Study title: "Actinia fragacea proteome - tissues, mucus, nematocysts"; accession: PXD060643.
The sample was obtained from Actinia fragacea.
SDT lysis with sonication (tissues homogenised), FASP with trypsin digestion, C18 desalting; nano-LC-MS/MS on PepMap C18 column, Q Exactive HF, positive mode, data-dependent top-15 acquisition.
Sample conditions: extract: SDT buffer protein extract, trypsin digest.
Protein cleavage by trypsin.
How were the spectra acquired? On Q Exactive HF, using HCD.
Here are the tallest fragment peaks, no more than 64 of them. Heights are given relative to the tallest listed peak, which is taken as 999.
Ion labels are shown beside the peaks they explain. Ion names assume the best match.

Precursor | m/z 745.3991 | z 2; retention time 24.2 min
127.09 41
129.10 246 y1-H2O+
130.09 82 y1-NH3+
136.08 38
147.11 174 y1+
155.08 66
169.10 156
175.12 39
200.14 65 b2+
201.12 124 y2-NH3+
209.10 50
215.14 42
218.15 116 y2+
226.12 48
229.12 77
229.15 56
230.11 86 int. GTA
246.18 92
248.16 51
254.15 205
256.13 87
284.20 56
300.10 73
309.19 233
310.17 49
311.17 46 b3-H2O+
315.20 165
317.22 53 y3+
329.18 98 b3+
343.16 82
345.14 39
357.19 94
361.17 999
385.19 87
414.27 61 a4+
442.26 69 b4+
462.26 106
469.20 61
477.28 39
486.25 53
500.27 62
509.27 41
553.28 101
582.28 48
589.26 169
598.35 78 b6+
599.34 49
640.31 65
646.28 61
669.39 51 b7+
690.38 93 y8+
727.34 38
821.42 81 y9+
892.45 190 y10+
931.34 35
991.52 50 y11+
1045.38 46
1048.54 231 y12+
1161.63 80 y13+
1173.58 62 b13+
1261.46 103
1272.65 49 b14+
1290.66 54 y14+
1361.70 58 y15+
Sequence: KAEIGVAMGSGTAVAK 0.90
Modifications: none
Molecular formula: C63H112N18O21S
Monoisotopic mass: 1488.7970 Da
Mass error: -9.0 ppm
Share of listed intensity explained: 36%
Cleavages seen: 11 of 15
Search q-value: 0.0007
Protein match: Calcium-transporting ATPase (LOC116307218, A0A6P8J171)
Position in protein: 716-731
Neutral mass: 1488.784 Da